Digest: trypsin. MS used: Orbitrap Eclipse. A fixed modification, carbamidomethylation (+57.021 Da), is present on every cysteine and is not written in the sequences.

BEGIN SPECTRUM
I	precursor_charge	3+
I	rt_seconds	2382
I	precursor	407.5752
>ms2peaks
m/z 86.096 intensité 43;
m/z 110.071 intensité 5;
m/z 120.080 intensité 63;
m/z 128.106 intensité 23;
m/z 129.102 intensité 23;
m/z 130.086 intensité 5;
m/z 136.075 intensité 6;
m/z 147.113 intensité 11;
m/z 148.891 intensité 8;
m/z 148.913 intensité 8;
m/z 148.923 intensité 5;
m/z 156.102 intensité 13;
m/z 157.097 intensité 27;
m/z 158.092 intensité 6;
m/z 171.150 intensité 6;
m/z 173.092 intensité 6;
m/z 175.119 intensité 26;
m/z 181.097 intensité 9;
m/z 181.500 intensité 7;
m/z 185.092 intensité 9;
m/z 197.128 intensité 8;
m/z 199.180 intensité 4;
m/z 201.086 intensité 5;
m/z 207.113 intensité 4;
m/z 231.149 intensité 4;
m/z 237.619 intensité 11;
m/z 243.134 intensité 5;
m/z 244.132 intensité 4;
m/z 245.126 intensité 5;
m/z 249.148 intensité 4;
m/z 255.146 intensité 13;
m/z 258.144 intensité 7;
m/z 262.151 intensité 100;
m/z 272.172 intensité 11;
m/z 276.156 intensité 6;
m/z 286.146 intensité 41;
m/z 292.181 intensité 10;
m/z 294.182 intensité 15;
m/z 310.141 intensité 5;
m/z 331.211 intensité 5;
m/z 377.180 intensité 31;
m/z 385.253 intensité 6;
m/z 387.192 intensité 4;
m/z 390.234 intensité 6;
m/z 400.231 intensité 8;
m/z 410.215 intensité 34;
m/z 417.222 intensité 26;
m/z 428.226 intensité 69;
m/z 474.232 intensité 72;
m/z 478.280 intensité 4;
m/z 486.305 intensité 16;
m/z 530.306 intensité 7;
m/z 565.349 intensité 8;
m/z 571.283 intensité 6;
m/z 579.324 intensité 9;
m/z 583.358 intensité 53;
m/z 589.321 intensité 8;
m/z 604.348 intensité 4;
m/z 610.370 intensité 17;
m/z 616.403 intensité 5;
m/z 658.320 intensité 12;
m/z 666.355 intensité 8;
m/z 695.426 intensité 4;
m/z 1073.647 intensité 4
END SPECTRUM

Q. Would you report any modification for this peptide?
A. None.

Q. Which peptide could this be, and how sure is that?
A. RSPSPLPTIPR [99%]

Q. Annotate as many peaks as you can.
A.
86.096,L/I immonium
158.092,y1-NH3
175.119,y1
255.146,y2-NH3
272.172,y2
292.181,y5++
294.182,y8+++
385.253,y3
400.231,a4
410.215,b4-H2O
428.226,b4
486.305,y4
565.349,y5-H2O
583.358,y5